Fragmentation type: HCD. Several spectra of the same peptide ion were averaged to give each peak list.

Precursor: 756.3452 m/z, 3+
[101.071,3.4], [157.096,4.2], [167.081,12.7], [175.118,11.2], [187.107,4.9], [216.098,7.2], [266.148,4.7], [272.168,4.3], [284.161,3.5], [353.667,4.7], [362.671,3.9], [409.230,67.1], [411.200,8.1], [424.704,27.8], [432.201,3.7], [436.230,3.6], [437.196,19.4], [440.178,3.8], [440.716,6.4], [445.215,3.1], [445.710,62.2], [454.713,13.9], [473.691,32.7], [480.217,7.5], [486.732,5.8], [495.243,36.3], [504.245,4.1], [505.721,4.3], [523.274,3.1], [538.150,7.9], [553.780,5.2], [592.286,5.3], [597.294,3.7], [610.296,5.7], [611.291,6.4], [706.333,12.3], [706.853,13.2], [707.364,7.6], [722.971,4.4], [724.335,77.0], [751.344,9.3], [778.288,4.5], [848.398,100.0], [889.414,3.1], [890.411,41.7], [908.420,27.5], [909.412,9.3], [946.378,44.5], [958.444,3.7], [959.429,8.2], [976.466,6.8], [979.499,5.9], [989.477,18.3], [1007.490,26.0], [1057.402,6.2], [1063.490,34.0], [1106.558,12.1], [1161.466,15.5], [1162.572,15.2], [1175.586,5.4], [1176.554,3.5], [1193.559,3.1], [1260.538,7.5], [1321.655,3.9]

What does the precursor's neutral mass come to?
Neutral mass = 3 × (m/z − 1.00728) = 2266.014 Da.

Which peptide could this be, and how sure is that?
[iTRAQ4plex]-GFSSSNPSVVSQPAS[Phospho]SDPHR (confidence 0.90) / [iTRAQ4plex]-GFSSSNPSVVSQPASS[Phospho]DPHR (confidence 0.05)
The site of the modification is ambiguous.

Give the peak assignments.
175.118 -> y1+, 409.230 -> y3+, 611.291 -> y5+, 778.288 -> y6+, 946.378 -> y8+, 473.691 -> y8++, 1161.466 -> y10+, 1260.538 -> y11+, 436.230 -> b3+, 610.296 -> b5+, 724.335 -> b6+, 908.420 -> b8+, 1007.490 -> b9+, 1106.558 -> b10+, 1321.655 -> b12+, 751.344 -> y7-H3PO4+, 848.398 -> y8-H3PO4+, 424.704 -> y8-H3PO4++, 976.466 -> y9-H3PO4+, 1057.402 -> y9-NH3+, 1063.490 -> y10-H3PO4+, 1162.572 -> y11-H3PO4+, 592.286 -> b5-H2O+, 706.333 -> b6-H2O+, 890.411 -> b8-H2O+, 989.477 -> b9-H2O+, 1175.586 -> b11-H2O+, 1176.554 -> b11-NH3+, 979.499 -> a9+, 187.107 -> internal-SV, 216.098 -> internal-SQ, 266.148 -> internal-PSV-H2O, 284.161 -> internal-PSV, 538.150 -> internal-PAS[Phospho]SD, 101.071 -> immonium Q, 909.412 -> b8+ iso1